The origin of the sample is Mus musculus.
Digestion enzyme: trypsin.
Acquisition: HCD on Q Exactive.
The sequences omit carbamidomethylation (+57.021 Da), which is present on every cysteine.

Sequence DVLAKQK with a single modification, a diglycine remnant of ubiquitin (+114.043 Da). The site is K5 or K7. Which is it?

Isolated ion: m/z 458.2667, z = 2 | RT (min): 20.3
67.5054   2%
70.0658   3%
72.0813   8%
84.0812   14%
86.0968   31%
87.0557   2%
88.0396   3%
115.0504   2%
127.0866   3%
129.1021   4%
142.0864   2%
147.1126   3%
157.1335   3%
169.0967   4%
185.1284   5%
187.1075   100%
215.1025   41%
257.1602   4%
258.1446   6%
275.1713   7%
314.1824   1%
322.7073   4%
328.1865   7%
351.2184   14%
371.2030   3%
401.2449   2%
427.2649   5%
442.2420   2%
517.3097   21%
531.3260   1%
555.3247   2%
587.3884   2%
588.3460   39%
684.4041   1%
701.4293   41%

Answer: K5 (DVLAK[+114.0429]QK). Placement on K5 fits y1 at 147.1126 and y2 at 275.1713; placement on K7 does not.

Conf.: confident
Ions assigned: 72.0813 [Imm-V] | 84.0812 [Imm-K-NH3] | 86.0968 [Imm-L/I] | 88.0396 [a1] | 129.1021 [y1-H2O] | 147.1126 [y1] | 157.1335 [int LA-CO] | 185.1284 [int LA] | 187.1075 [a2] | 215.1025 [b2] | 257.1602 [y2-H2O] | 258.1446 [y2-NH3] | 275.1713 [y2] | 314.1824 [int AK[+114.0429]] | 328.1865 [b3] | 351.2184 [y5^2] | 371.2030 [int K[+114.0429]Q] | 427.2649 [int LAK[+114.0429]] | 442.2420 [int AK[+114.0429]Q] | 517.3097 [y3] | 555.3247 [int LAK[+114.0429]Q] | 588.3460 [y4] | 684.4041 [y5-NH3] | 701.4293 [y5]